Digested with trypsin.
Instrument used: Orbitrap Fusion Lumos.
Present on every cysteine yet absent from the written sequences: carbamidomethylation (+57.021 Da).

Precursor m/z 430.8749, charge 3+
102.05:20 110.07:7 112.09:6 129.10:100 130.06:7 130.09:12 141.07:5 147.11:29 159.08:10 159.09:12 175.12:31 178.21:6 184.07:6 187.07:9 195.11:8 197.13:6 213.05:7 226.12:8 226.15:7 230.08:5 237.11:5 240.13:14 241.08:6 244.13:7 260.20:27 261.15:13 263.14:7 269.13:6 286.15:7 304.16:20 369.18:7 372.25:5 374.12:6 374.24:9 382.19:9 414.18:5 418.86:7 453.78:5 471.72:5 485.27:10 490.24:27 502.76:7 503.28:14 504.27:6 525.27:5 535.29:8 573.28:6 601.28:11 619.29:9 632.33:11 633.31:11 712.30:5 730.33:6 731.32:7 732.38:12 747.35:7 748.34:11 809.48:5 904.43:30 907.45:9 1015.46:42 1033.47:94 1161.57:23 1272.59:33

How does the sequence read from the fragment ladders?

The precursor m/z of 430.8749 at charge 3+ translates to a neutral mass of 1289.603 Da.

y-ion series, C-terminus onward, starting at 19.018 (water plus a proton):
y1 175.12: +156.10 = R
y2 304.16: +129.04 = E
y3 490.24: +186.08 = W
y4 619.29: +129.05 = E
y5 748.34: +129.05 = E
y6 904.43: +156.09 = R
y7 1033.47: +129.04 = E
y8 1161.57: +128.10 = K
Going from the last y ion to the whole peptide (MH+): 129.04 = E

Peptide: EKEREEWER | calculated mass: 1289.600 Da.

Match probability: 99%
Annotation:
a1 102.05
Imm-R-NH3 112.09
Imm-W 159.09
y1 175.12
y3-NH3²⁺ 237.11
b2-H2O 240.13
b4-H2O²⁺ 263.14
y2-H2O 286.15
y2 304.16
b3-H2O 369.18
y3 490.24
b4-H2O 525.27
y4-H2O 601.28
y4 619.29
y5 748.34
y6 904.43
y7-H2O 1015.46
y7 1033.47
y8 1161.57